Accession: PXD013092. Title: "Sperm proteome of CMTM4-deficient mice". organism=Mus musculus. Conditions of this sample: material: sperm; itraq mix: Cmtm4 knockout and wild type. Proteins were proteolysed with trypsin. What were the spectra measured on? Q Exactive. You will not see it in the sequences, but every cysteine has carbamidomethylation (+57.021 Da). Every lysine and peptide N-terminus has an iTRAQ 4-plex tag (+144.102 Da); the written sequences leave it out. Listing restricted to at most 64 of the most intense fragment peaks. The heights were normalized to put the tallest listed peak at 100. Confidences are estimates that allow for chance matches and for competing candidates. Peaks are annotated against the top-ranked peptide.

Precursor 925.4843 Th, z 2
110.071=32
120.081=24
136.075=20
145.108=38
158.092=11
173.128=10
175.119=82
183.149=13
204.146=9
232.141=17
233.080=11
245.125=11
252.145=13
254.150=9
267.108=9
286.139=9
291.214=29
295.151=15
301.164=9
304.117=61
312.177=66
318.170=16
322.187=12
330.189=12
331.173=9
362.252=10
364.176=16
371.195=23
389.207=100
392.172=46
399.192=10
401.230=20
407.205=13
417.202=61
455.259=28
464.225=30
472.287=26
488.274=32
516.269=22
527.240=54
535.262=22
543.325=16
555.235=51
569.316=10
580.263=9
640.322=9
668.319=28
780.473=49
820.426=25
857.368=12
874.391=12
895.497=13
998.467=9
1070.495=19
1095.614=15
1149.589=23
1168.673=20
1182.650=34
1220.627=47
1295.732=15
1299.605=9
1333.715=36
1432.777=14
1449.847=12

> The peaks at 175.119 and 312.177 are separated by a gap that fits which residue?
The interval measures 137.058 and matches histidine (H), residue mass 137.059.

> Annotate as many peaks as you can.
175.119 = y1; 312.177 = y2; 780.473 = y6; 895.497 = y7; 1095.614 = y9; 1182.650 = y10; 1295.732 = y11; 232.141 = b1; 392.172 = b2; 555.235 = b3; 668.319 = b4; 1070.495 = b8; 158.092 = y1-NH3; 295.151 = y2-NH3; 204.146 = a1; 364.176 = a2; 527.240 = a3; 640.322 = a4; 110.071 = immonium H; 136.075 = immonium Y; 145.108 = tag ion

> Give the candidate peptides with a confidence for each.
* SCYLSSLDLLLEHR, probability 99%

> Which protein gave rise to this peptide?
ADP-ribose glycohydrolase MACROD1 (Macrod1, Q922B1), residues 243 to 256.